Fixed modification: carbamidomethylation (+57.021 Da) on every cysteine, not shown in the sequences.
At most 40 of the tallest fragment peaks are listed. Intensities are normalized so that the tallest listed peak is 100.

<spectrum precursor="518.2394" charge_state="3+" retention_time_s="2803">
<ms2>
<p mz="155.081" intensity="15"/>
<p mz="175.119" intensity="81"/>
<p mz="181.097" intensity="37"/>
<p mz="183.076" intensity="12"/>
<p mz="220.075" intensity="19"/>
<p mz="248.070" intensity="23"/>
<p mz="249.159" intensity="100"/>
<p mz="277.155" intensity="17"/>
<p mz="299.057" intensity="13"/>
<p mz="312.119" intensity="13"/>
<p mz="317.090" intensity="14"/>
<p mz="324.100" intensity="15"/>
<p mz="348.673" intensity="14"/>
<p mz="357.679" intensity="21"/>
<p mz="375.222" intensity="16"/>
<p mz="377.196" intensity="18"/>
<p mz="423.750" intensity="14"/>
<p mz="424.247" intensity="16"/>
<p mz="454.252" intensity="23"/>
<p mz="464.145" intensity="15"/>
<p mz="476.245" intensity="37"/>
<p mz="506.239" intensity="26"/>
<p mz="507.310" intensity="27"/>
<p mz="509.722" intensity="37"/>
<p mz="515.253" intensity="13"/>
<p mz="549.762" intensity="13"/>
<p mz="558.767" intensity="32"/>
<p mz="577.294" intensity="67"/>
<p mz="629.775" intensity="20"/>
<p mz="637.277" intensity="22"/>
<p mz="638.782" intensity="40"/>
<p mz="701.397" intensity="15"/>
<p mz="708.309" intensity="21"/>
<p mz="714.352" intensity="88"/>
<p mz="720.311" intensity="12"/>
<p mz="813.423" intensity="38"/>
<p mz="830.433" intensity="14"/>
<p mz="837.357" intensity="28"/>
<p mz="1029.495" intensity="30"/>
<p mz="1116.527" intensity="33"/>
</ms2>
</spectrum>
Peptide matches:
1. IYCSSEVHTSVDR (confidence 99%)
Calculated mass: 1551.6988 Da
Error: -1.5 ppm
Cleavages seen: 9 of 12
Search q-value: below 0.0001
Protein match: Decarboxylase, pyridoxal-dependent (SPO3687, Q5LM77)
Position in protein: 173-185
Observed mass: 1551.696 Da
Residues the ladder does not order: S5-E6, S10-D12
Peak identities:
175.119 y1
476.245 y4
577.294 y5
714.352 y6
357.679 y6 2+
813.423 y7
1029.495 y9
515.253 y9 2+
1116.527 y10
558.767 y10 2+
638.782 y11 2+
720.311 y12 2+
277.155 b2
348.673 y6-H2O 2+
549.762 y10-H2O 2+
629.775 y11-H2O 2+
249.159 a2
220.075 internal-CS-CO
248.070 internal-CS
324.100 internal-YC
464.145 internal-CSSE

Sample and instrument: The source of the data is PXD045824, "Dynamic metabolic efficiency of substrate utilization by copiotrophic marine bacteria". Organisms in this study: Alteromonas macleodii and Ruegeria pomeroyi DSS-3. The sample: strain: DSS-3; material: cells; medium: acetate. Proteolysis was carried out with trypsin. Run on Orbitrap Fusion.